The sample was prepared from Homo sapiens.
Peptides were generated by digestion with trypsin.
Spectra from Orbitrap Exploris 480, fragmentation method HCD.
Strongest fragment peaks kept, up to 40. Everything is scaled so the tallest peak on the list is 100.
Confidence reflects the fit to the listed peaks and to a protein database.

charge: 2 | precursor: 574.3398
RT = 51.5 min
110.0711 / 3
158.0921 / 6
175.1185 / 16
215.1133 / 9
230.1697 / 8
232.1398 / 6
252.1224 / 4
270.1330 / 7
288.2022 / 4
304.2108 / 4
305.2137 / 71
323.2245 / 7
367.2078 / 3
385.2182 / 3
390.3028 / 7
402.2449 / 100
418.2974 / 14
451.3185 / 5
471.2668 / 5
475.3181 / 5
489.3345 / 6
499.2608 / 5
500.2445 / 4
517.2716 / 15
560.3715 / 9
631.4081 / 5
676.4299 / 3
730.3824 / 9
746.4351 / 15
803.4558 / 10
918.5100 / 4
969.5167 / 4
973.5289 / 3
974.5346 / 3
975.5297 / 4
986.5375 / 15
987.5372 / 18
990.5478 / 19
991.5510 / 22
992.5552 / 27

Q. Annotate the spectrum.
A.
  175.1185 y1
  232.1398 y2
  402.2449 y4
  517.2716 y5
  730.3824 y8
  418.2974 b1
  489.3345 b2
  560.3715 b3
  631.4081 b4
  746.4351 b5
  803.4558 b6
  158.0921 y1-NH3
  215.1133 y2-NH3
  385.2182 y4-NH3
  500.2445 y5-NH3
  390.3028 a1
  305.2137 intact tag

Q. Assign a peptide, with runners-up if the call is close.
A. [+304.2071]-IAAAN[+0.9840]GIGR [0.99]

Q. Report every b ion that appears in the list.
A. b1, b2, b3, b4, b5 and b6.

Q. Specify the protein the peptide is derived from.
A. Phosphoglucomutase-1 (PGM1, P36871), residues 77 to 85.